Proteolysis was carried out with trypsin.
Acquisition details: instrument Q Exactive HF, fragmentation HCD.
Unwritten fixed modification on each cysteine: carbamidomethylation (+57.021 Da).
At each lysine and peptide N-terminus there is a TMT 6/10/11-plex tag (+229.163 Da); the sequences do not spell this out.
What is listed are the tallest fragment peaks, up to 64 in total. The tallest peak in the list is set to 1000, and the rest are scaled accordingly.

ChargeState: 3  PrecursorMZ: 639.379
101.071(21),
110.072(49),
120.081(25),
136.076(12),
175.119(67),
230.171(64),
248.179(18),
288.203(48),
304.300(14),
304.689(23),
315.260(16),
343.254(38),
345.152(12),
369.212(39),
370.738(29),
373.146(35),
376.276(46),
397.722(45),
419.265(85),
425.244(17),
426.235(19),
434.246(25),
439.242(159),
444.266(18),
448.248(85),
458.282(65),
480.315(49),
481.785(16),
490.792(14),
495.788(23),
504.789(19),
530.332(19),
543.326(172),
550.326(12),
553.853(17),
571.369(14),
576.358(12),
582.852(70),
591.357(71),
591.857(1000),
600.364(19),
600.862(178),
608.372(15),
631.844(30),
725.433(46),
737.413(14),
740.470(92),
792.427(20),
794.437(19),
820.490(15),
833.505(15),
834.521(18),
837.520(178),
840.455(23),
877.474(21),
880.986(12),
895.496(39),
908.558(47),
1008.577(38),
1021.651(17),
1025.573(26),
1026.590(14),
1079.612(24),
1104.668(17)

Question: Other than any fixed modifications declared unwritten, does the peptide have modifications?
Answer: Modifications to report: none.

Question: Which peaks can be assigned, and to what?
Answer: 101.071: Q immonium; 110.072: H immonium; 175.119: y1; 230.171: cleaved tag; 288.203: y2; 304.689: b3++; 315.260: a1; 343.254: b1; 369.212: b4++; 370.738: y6++; 397.722: b5++; 419.265: y7++; 439.242: b6-H2O++; 448.248: b6++; 480.315: b2; 495.788: b7-H2O++; 504.789: b7++; 530.332: y4; 550.326: int. PPILE; 608.372: b3; 737.413: b4; 740.470: y6; 794.437: b5; 820.490: y7-NH3; 837.520: y7; 877.474: b6-H2O; 895.496: b6; 908.558: y8; 1008.577: b7; 1021.651: y9; 1079.612: b8; 1104.668: y10-H2O

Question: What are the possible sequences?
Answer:
  LHQEGTLAPPILELR, probability 0.99

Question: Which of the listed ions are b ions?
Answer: b1, b2, b3, b4, b5, b6, b7 and b8.

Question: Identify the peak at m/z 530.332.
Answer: Peak m/z 530.332 -> y4: the last 4 residues (LELR), charge 1+.

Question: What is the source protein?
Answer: Engulfment and cell motility protein 3 (Elmo3, Q499U2), residues 510 to 524.